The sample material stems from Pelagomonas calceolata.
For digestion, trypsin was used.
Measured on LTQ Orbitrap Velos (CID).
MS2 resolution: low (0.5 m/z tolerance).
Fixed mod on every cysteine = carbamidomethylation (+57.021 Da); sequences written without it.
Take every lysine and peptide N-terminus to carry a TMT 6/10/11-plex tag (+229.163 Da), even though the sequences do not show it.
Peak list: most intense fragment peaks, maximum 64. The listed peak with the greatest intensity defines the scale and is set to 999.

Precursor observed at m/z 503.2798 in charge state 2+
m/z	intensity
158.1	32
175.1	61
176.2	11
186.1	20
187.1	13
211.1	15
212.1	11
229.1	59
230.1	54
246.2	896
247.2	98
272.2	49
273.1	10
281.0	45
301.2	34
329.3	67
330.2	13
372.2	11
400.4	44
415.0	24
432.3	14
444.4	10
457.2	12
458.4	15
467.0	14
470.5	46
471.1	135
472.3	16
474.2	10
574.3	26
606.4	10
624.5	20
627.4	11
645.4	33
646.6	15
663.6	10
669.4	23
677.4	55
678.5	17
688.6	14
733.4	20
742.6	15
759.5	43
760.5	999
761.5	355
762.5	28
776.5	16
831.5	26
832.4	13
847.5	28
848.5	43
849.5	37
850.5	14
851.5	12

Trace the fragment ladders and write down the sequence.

Precursor neutral mass is 1004.545 Da (m/z 503.2798, charge state 2+).

y series, read from the C-terminus, beginning at water plus a proton (19.018):
y1 175.1: +156.1 = R
y2 246.2: +71.1 = A
y 677.4: +431.2 = an unassigned stretch
The gap from the last y ion to the whole peptide (MH+) is 328.2, which corresponds to V with the terminal +229.16

Here is the b series, read from the N-terminus and starting from a proton (1.007):
b1 329.3: +328.3 = V with the terminal +229.16
b2 400.4: +71.1 = A
b4 574.3: +173.9 = a gap consistent with S + S
b5 645.4: +71.1 = A
b6 760.5: +115.1 = D
b7 831.5: +71.0 = A
Whole peptide (MH+, less water) minus the last b ion: 156.0 = R

Result: VA[173.9]ADAR, incomplete where a mass is shown.

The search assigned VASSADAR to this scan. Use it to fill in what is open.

SS accounts for the 173.9 gap (calc. 174.064).
Calculated mass 1004.545 Da; observed 1004.545 Da.

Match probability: 99%
Peak assignments: y1-NH3 = 158.1 | y1 = 175.1 | y2-NH3 = 229.1 | y2 = 246.2 | a1 = 301.2 | b1 = 329.3 | b2 = 400.4 | b4 = 574.3 | b5 = 645.4 | b5 iso1 = 646.6 | y7 = 677.4 | y7 iso1 = 678.5 | b6 = 760.5 | b6 iso1 = 761.5 | b7 = 831.5 | b7 iso1 = 832.4